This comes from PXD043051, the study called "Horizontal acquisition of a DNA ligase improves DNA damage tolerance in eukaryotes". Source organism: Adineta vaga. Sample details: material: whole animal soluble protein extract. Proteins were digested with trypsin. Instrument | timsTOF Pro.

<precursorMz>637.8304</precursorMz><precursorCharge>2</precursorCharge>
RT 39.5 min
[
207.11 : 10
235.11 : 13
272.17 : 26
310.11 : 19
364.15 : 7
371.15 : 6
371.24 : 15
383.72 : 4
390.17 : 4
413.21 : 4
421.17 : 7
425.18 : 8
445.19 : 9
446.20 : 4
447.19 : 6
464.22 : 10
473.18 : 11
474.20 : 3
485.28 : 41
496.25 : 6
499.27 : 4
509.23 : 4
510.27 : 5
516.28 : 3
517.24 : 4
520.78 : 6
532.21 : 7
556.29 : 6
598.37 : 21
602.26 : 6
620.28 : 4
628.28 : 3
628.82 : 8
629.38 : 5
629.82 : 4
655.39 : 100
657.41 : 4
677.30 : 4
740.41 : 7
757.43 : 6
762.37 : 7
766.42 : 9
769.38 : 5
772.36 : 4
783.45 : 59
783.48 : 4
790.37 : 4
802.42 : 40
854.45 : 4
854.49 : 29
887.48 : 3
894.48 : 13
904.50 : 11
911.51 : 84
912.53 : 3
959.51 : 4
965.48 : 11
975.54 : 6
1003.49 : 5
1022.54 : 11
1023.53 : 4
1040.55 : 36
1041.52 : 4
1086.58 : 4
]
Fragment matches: y2 = 272.17, y3 = 371.24, y4 = 485.28, y5 = 598.37, y6 = 655.39, y7 = 783.45, y8 = 854.49, y9 = 911.51, y10 = 1040.55, y10^2 = 520.78, b2 = 235.11, b3 = 364.15, b4 = 421.17, b8 = 790.37, b10 = 1003.49, y7-NH3 = 766.42, y7-NH3^2 = 383.72, y9-NH3 = 894.48, y10-H2O = 1022.54, y10-NH3 = 1023.53, b5-H2O = 474.20, b6-H2O = 602.26, b8-H2O = 772.36, p-H2O^2 = 628.82
Likeliest peptide: SFEGAQGINVPR
P(correct): 0.99
Other candidates: -
Modified residues: none | Chemical formula: C55H87N17O18 | Calculated mass: 1273.6415 Da | Mass error: +3.7 ppm | Intensity explained: 65% | Cleavages seen: 9 of 11 | Residues whose order the peaks leave open: S1-F2, P11-R12